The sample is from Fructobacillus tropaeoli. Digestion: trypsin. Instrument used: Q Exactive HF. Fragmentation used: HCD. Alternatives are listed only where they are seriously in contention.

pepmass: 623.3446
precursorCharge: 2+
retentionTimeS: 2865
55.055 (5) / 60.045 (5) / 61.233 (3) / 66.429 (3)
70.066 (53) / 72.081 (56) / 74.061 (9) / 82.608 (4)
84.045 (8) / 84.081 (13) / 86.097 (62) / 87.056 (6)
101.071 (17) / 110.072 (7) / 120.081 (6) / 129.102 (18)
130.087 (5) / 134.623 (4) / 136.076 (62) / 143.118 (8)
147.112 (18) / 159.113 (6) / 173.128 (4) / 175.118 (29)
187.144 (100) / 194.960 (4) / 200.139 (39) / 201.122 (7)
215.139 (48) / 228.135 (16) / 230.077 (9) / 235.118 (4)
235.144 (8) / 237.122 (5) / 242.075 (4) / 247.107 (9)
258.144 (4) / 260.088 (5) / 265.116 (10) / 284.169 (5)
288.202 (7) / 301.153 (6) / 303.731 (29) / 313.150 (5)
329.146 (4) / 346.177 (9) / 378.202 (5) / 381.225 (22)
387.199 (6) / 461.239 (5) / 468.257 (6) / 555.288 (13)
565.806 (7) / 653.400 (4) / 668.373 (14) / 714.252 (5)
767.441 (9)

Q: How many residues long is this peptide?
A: It contains 11 residues.

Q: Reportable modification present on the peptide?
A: No modifications to list.

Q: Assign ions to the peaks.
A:
m/z 187.144: a2
m/z 86.097: imm(L/I)
m/z 136.076: imm(Y)
m/z 72.081: imm(V)
m/z 70.066: imm(P)
m/z 215.139: b2
m/z 381.225: y3
m/z 147.112: y1
m/z 129.102: y1-H2O
m/z 668.373: y6
m/z 84.081: imm(K-NH3)
m/z 555.288: y5
m/z 265.116: internal-YT
m/z 767.441: y7
m/z 74.061: a1
m/z 247.107: internal-YT-H2O
m/z 201.122: internal-TV
m/z 110.072: imm(H)
m/z 468.257: y4
m/z 461.239: b4-H2O
m/z 284.169: y2
m/z 378.202: b3
m/z 237.122: internal-YT-CO
m/z 130.087: y1-NH3
m/z 60.045: imm(S)
m/z 235.118: internal-PH
m/z 173.128: internal-TV-CO

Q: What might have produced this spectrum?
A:
1) TLYTVLSSPHK: 99%

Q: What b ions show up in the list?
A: b2 and b3.

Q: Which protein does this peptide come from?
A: Small ribosomal subunit protein uS10 (rpsJ, A0A3F3HGQ8), residues 47 to 57.

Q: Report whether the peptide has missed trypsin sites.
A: No, none.